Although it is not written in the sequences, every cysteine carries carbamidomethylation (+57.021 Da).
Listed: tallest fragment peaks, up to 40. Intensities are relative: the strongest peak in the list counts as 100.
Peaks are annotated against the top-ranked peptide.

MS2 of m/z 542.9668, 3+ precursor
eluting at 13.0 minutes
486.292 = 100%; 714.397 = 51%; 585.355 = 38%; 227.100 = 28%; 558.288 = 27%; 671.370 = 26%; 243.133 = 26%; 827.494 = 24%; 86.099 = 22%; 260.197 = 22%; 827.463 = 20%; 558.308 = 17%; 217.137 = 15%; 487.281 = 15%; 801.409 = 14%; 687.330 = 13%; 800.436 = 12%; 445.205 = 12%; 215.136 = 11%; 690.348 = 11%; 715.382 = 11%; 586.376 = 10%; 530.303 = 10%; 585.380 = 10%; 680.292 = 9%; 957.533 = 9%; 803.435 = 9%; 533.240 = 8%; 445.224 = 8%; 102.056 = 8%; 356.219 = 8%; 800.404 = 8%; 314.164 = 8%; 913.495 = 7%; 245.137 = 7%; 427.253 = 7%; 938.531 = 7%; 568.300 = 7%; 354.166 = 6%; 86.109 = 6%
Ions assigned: 260.197 y2 +IK | 486.292 y4 +PE | 585.355 y5 +V | 714.397 y6 +E | 827.494 y7 +L | 445.205 b4 | 558.288 b5 +L | 671.370 b6 +L | 800.436 b7 +E | 913.495 b8 +L | 938.531 y8-H2O | 217.137 a2 | 215.136 LE-CO internal | 227.100 PE internal | 243.133 LE internal | 427.253 LEAL internal
Best hit: MLEALLELEVPEIK
Certainty: 0.99
Monoisotopic mass: 1625.8950 Da
Cleavages seen: 8 of 13
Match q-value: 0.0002
Protein's organism: Helicobacter pylori
Measured neutral mass: 1625.879 Da
Stretches of unproven order: M1-A4, P11-E12, I13-K14

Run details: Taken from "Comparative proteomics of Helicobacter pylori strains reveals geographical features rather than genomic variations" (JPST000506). Sample details: organism: Helicobacter pylori. The proteins had been digested by trypsin.